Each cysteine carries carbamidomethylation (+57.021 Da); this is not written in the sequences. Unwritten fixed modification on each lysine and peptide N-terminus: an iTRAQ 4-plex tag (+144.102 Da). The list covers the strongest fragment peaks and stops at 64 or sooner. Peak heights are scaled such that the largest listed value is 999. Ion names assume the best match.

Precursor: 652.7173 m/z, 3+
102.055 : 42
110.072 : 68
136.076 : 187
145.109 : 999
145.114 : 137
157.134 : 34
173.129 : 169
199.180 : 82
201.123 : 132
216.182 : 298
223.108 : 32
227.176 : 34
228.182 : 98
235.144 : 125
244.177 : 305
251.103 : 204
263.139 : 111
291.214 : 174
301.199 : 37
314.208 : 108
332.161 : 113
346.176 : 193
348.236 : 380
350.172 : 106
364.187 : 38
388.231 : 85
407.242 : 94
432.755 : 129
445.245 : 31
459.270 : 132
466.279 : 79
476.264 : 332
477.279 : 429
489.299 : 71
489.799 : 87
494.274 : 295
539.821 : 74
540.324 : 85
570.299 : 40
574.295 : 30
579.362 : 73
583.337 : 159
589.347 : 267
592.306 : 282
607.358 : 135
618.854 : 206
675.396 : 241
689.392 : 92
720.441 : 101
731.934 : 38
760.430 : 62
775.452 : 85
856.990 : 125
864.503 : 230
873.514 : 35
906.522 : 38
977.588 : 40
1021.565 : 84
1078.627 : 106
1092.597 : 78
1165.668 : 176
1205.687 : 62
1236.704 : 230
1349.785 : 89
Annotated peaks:
| m/z | ion |
|---|---|
| 291.214 | y1 +K |
| 348.236 | y2 +G |
| 477.279 | y3 +E |
| 592.306 | y4 +D |
| 864.503 | y5 +K |
| 432.755 | y5^2 |
| 977.588 | y6 +L |
| 489.299 | y6^2 |
| 1078.627 | y7 +T |
| 539.821 | y7^2 |
| 1165.668 | y8 +S |
| 583.337 | y8^2 |
| 1236.704 | y9 +A |
| 618.854 | y9^2 |
| 1349.785 | y10 +L |
| 675.396 | y10^2 |
| 731.934 | y11^2 +I |
| 775.452 | y12^2 +S |
| 856.990 | y13^2 +Y |
| 244.177 | b1 +V |
| 407.242 | b2 +Y |
| 494.274 | b3 +S |
| 607.358 | b4 +I |
| 720.441 | b5 +L |
| 459.270 | y3-18 |
| 574.295 | y4-18 |
| 476.264 | b3-18 |
| 589.347 | b4-18 |
| 216.182 | a1 |
| 466.279 | a3 |
| 579.362 | a4 |
| 173.129 | internal SI-28 |
| 199.180 | internal IL-28 |
| 201.123 | internal SI |
| 223.108 | internal YS-28 |
| 227.176 | internal IL |
| 251.103 | internal YS |
| 314.208 | internal SIL |
| 346.176 | internal YSI-18 |
| 364.187 | internal YSI |
| 388.231 | internal KD |
| 102.055 | Imm-E |
| 136.076 | Imm-Y |
| 145.109 | tag ion |
| 489.799 | y6^2 M+1 |
| 540.324 | y7^2 M+1 |
Suggested sequence: VYSILASTLKDEGK
Certainty: 0.99
Modifications: only the fixed ones; Formula: C80[13C]9H150N19[15N]3O26; Calculated monoisotopic mass: 1955.1305 Da; Precursor mass error: -0.2 ppm; Explained intensity: 85%; Cleavages seen: 13 of 13; Protein: WD repeat-containing protein 1 (Wdr1, O88342); Location: 471-484

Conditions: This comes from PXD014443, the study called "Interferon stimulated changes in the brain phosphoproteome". Organism: Mus musculus. Proteins were subjected to digestion with trypsin. The spectra were recorded on Q Exactive.